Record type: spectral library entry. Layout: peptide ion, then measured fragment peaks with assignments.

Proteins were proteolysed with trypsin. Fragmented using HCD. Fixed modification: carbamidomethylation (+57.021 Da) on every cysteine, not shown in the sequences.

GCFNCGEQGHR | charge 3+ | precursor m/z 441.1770
[968.352:6]
[843.352:29] y7+
[698.398:6]
[683.322:39] y6+
[626.303:10] y5+
[552.739:9] y9++
[544.219:6] y9-NH3++
[497.258:29] y4+
[480.233:9] y4-NH3+
[479.201:12] y8++
[470.689:6] y8-NH3++
[422.680:7]
[422.186:13]
[413.668:10] y7-NH3++
[381.668:7]
[369.200:30] y3+
[349.702:9]
[347.102:6] internal CGE
[312.178:12] y2+
[275.080:7] internal NC
[262.119:14] internal FN
[245.093:6]
[218.060:35] b2+
[217.097:14]
[201.033:27]
[195.088:9] internal GH
[190.065:18] a2+
[184.006:7]
[175.119:37] y1+
[147.113:16]
[136.076:16]
[133.043:20] imm(C(cam))
[132.077:14]
[130.087:9]
[129.103:15]
[120.081:100] imm(F)
[116.017:11]
[110.072:24] imm(H)
[102.056:10] imm(E)
[101.072:43] imm(Q)
Posterior probability: 99%